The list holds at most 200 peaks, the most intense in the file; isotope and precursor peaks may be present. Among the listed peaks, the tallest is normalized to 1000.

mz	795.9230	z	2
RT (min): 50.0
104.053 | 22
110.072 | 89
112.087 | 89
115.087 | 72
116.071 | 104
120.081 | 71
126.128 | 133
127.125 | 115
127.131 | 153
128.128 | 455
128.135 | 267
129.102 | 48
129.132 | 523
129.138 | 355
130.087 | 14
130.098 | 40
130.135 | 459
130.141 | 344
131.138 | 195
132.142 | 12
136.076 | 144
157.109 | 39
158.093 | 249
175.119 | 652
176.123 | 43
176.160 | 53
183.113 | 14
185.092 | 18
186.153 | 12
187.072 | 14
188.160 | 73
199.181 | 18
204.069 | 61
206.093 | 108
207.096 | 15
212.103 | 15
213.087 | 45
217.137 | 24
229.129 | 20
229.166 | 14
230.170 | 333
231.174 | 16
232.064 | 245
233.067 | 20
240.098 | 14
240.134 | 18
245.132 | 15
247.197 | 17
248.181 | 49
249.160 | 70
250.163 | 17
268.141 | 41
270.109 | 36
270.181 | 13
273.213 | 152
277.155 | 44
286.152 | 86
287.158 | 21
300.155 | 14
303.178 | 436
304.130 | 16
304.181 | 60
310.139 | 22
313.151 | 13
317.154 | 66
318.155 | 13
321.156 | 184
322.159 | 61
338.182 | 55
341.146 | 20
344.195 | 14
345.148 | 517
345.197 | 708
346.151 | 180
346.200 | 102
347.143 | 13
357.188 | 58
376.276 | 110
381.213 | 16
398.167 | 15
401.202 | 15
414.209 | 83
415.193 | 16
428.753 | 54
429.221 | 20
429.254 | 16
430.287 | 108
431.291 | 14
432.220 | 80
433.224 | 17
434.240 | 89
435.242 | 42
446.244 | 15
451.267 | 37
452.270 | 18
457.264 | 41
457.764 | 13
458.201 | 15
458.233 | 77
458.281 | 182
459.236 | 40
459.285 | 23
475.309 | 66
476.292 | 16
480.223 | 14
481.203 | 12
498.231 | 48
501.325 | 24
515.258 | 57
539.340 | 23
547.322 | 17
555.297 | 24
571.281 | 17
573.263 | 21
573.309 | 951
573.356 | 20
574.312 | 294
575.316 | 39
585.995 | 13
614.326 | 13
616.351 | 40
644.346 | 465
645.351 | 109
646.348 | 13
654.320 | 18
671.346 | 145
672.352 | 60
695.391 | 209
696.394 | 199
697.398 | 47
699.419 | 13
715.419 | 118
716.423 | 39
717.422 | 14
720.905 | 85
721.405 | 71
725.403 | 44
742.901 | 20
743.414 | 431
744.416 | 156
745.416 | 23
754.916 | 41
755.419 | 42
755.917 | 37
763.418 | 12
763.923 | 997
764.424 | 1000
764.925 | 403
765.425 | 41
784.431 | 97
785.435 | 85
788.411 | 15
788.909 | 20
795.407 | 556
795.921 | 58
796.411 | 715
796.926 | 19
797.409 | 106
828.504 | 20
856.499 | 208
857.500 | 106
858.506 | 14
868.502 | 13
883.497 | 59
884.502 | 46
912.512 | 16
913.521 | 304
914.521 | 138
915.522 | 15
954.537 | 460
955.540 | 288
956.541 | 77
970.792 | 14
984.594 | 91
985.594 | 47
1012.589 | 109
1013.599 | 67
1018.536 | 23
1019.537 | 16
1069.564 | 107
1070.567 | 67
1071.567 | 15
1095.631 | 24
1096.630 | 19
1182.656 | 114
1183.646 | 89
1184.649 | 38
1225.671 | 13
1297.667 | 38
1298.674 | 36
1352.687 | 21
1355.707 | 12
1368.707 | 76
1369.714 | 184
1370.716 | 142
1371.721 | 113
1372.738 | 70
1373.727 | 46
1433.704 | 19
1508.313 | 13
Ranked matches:
- [TMT6plex]-DLDAVLGVM[Oxidation]EGAR (prob. 0.99)
Formula: C64[13C]4H116N17[15N]O23S
Share of listed intensity explained: 67%
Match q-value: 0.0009
Order not shown by the fragments: G11-A12
Peak assignments: 764.424 precursor-CH4SO++ isotope, 763.923 precursor-CH4SO++, 573.309 b3, 345.197 b1, 175.119 y1, 129.132 reporter ion, 644.346 b4, 954.537 y10-CH4SO, 130.135 reporter ion, 128.128 reporter ion, 303.178 y3, 743.414 b5, 764.925 precursor-CH4SO++ 2nd isotope, 129.138 reporter ion, 130.141 reporter ion, 230.170 whole tag, 913.521 b7, 574.312 b3 isotope, 955.540 y10-CH4SO isotope, 128.135 reporter ion, 158.093 y1-NH3, 856.499 b6, 131.138 reporter ion, 458.281 b2, 744.416 b5 isotope, 127.131 reporter ion, 671.346 y7-CH4SO, 914.521 b7 isotope, 126.128 reporter ion, 715.419 a5, 127.125 reporter ion, 1182.656 y12-CH4SO, 645.351 b4 isotope, 1012.589 b8, 430.287 a2, 1069.564 y11-CH4SO, 857.500 b6 isotope, 346.200 b1 isotope, 784.431 y8-CH4SO, 984.594 a8, 112.087 imm. R-NH3, 286.152 y3-NH3, 785.435 y8-CH4SO isotope, 414.209 y4-H2O, 432.220 y4, 956.541 y10-CH4SO 2nd isotope, 1013.599 b8 isotope, 1070.567 y11-CH4SO isotope, 304.181 y3 isotope, 672.352 y7-CH4SO isotope, 883.497 y9-CH4SO, 795.921 precursor++, 515.258 y5-CH4SO, 985.594 a8 isotope, 884.502 y9-CH4SO isotope, 725.403 b5-H2O, 176.123 y1 isotope, 765.425 precursor-CH4SO++ 3rd isotope, 616.351 a4, 716.423 a5 isotope, 157.109 y1-H2O, 575.316 b3 2nd isotope, 555.297 b3-H2O, 1095.631 b9-CH4SO, 745.416 b5 2nd isotope, 459.285 b2 isotope, 1018.536 y10, 104.053 imm. M, 287.158 y3-NH3 isotope, 229.129 y2-NH3, 828.504 a6, 1096.630 b9-CH4SO isotope, 433.224 y4 isotope, 231.174 whole tag isotope, 415.193 y4-NH3, 1019.537 y10 isotope, 1071.567 y11-CH4SO 2nd isotope, 915.522 b7 2nd isotope, 187.072 int(DA), 858.506 b6 2nd isotope, 300.155 int(LDA), 717.422 a5 2nd isotope, 431.291 a2 isotope, 270.181 int(VLG), 614.326 y6-CH4SO, 646.348 b4 2nd isotope, 132.142 reporter ion isotope

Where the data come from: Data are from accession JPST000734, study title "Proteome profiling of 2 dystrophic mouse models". Sample from Mus musculus. Peptides were produced with trypsin as the protease. Which instrument and fragmentation? Q Exactive and HCD.